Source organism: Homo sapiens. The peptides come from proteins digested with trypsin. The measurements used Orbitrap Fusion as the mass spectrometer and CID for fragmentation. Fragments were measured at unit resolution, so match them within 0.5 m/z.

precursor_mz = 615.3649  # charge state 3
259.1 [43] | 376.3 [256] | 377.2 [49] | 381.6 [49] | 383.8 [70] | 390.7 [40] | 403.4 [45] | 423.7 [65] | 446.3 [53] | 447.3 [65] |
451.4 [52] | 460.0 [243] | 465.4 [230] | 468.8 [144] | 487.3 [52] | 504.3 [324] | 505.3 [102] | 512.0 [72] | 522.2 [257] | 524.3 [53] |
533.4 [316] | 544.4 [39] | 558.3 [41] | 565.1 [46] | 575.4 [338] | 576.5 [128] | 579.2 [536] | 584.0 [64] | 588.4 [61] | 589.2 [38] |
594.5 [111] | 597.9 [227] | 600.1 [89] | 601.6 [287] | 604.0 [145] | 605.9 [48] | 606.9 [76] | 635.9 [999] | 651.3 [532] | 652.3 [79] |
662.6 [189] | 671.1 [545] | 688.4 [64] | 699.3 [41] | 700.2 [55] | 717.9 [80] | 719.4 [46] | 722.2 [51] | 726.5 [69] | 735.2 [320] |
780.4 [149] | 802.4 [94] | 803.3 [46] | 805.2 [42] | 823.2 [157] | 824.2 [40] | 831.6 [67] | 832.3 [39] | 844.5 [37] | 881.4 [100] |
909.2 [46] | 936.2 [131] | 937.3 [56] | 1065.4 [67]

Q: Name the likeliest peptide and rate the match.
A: {"[+229.1629]-SHLQAYLNLAQK[+229.1629]": "99%"}

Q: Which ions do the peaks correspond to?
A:
m/z 376.3: y1
m/z 504.3: y2
m/z 575.4: y3
m/z 688.4: y4
m/z 802.4: y5
m/z 465.4: b6^2
m/z 522.2: b7^2
m/z 579.2: b8^2
m/z 671.1: b10^2
m/z 735.2: b11^2
m/z 487.3: y2-NH3
m/z 377.2: y1 13C
m/z 505.3: y2 13C
m/z 576.5: y3 13C
m/z 803.3: y5 13C

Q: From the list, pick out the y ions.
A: y1, y2, y3, y4 and y5.